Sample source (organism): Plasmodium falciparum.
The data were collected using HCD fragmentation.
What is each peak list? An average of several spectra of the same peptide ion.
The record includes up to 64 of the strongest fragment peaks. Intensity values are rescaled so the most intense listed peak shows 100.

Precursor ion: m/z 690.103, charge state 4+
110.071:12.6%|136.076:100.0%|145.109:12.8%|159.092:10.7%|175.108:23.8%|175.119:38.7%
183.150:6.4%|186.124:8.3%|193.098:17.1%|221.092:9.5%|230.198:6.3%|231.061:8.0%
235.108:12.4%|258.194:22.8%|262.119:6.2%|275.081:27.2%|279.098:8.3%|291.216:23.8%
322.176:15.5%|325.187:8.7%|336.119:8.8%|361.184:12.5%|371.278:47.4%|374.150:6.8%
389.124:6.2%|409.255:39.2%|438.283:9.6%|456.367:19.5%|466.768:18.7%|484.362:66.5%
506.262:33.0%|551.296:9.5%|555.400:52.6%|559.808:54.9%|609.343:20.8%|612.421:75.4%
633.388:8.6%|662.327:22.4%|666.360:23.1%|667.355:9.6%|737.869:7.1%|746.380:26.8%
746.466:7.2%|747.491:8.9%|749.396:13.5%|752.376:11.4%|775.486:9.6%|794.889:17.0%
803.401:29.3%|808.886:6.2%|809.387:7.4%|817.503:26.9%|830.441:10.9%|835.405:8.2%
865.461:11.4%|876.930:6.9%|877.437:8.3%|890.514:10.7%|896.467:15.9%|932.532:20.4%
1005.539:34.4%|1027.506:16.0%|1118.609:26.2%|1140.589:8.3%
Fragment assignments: 136.076 = immonium Y, 145.109 = tag ion, 159.092 = immonium W, 175.119 = y1, 193.098 = internal GY-CO, 221.092 = internal GY, 230.198 = a1, 231.061 = internal DD, 258.194 = b1, 262.119 = internal FN, 275.081 = internal NC(+57.02), 279.098 = internal YD, 336.119 = internal GYD, 361.184 = y3, 371.278 = b2, 374.150 = internal C(+57.02)NV, 389.124 = internal NC(+57.02)N, 409.255 = y6(2+), 456.367 = a3, 466.768 = y7(2+), 484.362 = b3, 551.296 = y8-NH3(2+), 555.400 = b4, 559.808 = y8(2+), 609.343 = y9(2+), 612.421 = b5, 666.360 = y10(2+), 737.869 = y11-NH3(2+), 746.380 = y11(2+), 746.466 = y5, 747.491 = a6, 775.486 = b6, 794.889 = y12-NH3(2+), 803.401 = y12(2+), 817.503 = y6, 876.930 = y13(2+), 877.437 = y13(2+) M+1, 890.514 = b7, 932.532 = y7, 1005.539 = b8, 1118.609 = y8
Assignment: (+144.10)-LLLAGYDDFNC(+57.02)NVWDALK(+144.10)ADR
Certainty: secure
Chemical formula: C118[13C]6H189N31[15N]2O36S
Calculated mass: 2756.3836 Da
Share of listed intensity explained: 76%
Bond coverage: 18 of 20
Order not shown by the fragments: L17-K18, A19-D20